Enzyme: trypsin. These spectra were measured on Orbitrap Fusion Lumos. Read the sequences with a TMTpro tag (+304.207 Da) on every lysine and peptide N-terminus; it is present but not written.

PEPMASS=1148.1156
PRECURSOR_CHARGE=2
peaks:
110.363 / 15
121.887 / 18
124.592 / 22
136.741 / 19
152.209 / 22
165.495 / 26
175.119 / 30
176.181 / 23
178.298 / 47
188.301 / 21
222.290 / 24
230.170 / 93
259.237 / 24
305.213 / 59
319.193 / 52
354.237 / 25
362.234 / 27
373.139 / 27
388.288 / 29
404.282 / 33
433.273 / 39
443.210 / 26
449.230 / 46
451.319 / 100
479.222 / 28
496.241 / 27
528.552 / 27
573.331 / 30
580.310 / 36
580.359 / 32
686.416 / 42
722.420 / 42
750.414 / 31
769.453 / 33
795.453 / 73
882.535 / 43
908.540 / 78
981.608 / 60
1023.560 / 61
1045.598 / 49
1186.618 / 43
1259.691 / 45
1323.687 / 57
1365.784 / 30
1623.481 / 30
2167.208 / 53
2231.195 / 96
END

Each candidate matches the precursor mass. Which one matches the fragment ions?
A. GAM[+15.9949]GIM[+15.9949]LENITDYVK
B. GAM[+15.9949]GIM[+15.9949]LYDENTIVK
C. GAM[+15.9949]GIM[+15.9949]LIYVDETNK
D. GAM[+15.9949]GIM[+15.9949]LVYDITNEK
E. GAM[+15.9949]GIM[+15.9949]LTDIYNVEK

D
How many b and y ions does each candidate match? 5 for A, 5 for B, 6 for C, 10 for D and 6 for E.

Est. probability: 99%
Assigned peaks:
305.213 → intact tag
362.234 → b_1
433.273 → b_2
451.319 → y_1
573.331 → b_4-CH4SO
580.310 → b_3
580.359 → y_2
686.416 → b_5-CH4SO
722.420 → a_5
750.414 → b_5
795.453 → y_4
908.540 → y_5
1023.560 → y_6
1045.598 → b_8-CH4SO
1186.618 → y_7
1323.687 → b_10-CH4SO